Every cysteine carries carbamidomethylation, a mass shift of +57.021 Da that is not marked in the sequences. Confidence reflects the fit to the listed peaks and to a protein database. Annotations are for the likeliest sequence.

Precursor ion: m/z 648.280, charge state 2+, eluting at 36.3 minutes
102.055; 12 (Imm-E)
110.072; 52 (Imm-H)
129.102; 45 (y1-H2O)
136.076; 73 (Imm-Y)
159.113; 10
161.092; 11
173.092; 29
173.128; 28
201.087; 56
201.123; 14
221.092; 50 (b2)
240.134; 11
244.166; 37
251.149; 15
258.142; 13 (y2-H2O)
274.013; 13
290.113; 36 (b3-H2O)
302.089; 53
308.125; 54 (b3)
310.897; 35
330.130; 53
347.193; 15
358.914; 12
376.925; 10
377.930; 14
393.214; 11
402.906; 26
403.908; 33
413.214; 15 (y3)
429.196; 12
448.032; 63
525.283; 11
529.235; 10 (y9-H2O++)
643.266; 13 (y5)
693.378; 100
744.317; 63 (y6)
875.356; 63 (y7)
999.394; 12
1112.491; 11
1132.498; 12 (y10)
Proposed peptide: YGSLMTDDHEK
Match confidence: secure
Lower-ranked matches: nothing close
Modified residues: none
Bonds covered: 7 of 10
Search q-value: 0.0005
Neutral mass: 1294.545 Da
Residues the ladder does not order: H9-K11

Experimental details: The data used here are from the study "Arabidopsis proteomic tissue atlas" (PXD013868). The sample was prepared from Arabidopsis thaliana. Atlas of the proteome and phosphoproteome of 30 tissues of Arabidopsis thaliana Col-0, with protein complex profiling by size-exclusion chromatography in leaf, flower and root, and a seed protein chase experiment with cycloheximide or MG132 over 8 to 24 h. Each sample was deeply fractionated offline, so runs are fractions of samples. Recorded for this sample: strain: Columbia-0; genotype: wild type. Proteins were cut into peptides with trypsin. The spectra come from Q Exactive HF, and fragmentation was by HCD.